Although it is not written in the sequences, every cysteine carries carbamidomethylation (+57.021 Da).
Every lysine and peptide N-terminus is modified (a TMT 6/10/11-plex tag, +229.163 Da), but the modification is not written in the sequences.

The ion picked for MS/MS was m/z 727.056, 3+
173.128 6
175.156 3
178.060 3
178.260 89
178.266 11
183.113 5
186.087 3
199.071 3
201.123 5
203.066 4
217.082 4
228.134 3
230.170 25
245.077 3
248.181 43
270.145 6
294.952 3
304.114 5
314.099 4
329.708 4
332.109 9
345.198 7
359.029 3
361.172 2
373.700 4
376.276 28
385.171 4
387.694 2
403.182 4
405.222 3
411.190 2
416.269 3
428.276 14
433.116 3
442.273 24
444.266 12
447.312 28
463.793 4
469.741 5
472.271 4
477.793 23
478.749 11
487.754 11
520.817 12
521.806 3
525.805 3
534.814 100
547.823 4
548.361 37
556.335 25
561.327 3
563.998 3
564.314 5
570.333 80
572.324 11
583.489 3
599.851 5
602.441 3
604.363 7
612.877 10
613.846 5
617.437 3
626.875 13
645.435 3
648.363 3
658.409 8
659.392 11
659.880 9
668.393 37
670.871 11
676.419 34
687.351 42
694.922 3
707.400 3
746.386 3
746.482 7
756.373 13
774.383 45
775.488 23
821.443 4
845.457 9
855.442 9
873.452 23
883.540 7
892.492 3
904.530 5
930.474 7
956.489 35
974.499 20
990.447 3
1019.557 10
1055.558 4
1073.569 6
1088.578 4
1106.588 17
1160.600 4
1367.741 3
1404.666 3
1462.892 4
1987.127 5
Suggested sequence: DVQDSVTVSN[Deamidated]EVQTAK (99%)
PTMs: deamidation on N10
Calculated mass: 2178.1422 Da
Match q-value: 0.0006
Protein: F-actin-capping protein subunit alpha (Capza1, A0A8C2LCE2)
Protein's organism: Cricetulus griseus
Precursor neutral mass: 2178.146 Da
Order not fixed by the main ion series: none
Ions assigned: {"whole tag": 230.17, "internal-SN[Deamidated]E-H2O": 314.10, "y4-H2O++": 329.71, "internal-SN[Deamidated]E": 332.11, "b1": 345.20, "y1": 376.28, "internal-DSVT": 403.18, "a2": 416.27, "b2": 444.27, "y2": 447.31, "y3": 548.36, "b3": 572.32, "y4-H2O": 658.41, "y4-NH3": 659.39, "y4": 676.42, "b4": 687.35, "a5": 746.39, "b5-H2O": 756.37, "b5": 774.38, "y5": 775.49, "a6": 845.46, "b6-H2O": 855.44, "b6": 873.45, "y6": 904.53, "b7-H2O": 956.49, "b7": 974.50, "y7": 1019.56, "b8-H2O": 1055.56, "b8": 1073.57, "y8-H2O": 1088.58, "y8": 1106.59, "b9": 1160.60, "b11": 1404.67}

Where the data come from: The sample comes from Cricetulus griseus. The sample: tmt channels: CHO-K1-IgG cells, CHL-YN-IgG cells, lung tissue (triplicates); fraction: 23. Protease used: trypsin. Spectra from Orbitrap Fusion Lumos, fragmentation method HCD.